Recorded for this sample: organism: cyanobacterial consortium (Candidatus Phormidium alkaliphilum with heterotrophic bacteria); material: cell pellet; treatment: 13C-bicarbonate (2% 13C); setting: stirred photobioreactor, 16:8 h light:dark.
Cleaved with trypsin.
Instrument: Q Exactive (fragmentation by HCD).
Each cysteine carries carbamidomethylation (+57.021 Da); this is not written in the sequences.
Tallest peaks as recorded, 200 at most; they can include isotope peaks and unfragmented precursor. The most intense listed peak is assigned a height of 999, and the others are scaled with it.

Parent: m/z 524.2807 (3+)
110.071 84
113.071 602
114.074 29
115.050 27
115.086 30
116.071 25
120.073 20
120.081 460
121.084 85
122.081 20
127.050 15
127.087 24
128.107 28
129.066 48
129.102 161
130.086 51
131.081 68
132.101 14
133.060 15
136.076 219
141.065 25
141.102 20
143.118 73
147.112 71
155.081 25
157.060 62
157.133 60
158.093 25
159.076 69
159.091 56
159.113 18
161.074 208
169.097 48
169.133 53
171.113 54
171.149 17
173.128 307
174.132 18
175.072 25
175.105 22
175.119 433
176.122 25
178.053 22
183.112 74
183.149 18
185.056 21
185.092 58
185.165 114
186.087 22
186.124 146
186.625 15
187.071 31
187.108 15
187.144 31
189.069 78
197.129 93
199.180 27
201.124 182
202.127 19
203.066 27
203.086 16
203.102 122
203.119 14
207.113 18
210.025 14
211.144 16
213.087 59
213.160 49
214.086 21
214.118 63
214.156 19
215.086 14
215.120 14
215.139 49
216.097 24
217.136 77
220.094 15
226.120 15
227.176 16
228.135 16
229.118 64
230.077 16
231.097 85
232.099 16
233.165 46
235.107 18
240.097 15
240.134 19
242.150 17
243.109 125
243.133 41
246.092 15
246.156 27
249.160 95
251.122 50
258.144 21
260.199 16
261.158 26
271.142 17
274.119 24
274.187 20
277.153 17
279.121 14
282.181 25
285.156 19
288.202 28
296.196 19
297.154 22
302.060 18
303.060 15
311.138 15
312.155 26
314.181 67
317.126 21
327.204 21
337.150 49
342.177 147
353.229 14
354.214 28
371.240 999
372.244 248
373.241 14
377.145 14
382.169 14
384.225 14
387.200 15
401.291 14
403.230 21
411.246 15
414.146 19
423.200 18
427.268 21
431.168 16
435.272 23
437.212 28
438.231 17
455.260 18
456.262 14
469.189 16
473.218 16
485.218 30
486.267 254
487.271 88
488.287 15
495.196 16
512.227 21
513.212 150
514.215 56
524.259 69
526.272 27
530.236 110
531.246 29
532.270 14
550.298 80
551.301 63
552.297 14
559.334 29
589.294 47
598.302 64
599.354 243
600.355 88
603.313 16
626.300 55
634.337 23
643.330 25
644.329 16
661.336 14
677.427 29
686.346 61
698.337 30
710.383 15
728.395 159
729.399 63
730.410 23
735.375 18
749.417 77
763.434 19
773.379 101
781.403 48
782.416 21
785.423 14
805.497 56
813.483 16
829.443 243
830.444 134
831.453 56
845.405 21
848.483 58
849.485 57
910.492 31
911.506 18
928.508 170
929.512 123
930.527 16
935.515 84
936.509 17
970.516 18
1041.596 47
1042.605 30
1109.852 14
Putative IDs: {"GMGANVIVTEIDPVR": "99%"}
PTMs: none | Monoisotopic mass: 1569.8185 Da | Precursor mass error: +1.1 ppm | Cleavages seen: 13 of 14 | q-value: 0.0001 | Precursor neutral mass: 1569.820 Da | Order taken from the database: G1-M2
Fragment assignments: y1 = 175.12 | y2 = 274.19 | y3 = 371.24 | y3^2+ = 186.12 | y4 = 486.27 | y5 = 599.35 | y6 = 728.40 | y7 = 829.44 | y8 = 928.51 | y9 = 1041.60 | b2 = 189.07 | b3 = 246.09 | b4 = 317.13 | b5 = 431.17 | b6 = 530.24 | b7 = 643.33 | y1-NH3 = 158.09 | y3-H2O = 353.23 | y3-NH3 = 354.21 | y6-H2O = 710.38 | y8-H2O = 910.49 | b5-NH3 = 414.15 | b6-H2O = 512.23 | b6-NH3 = 513.21 | b7-NH3 = 626.30 | a2 = 161.07 | int. GAN = 243.11 | int. ANV = 285.16 | int. DPV = 312.16 | int. NVI = 327.20 | int. GANV = 342.18 | y1 13C = 176.12 | y3^2+ 13C = 186.63 | y3 13C = 372.24 | y4 13C = 487.27 | b6-NH3 13C = 514.22 | y5 13C = 600.36 | b7 13C = 644.33 | y6 13C = 729.40 | y7 13C = 830.44 | y7 13C2 = 831.45 | y8 13C = 929.51 | y9 13C = 1042.61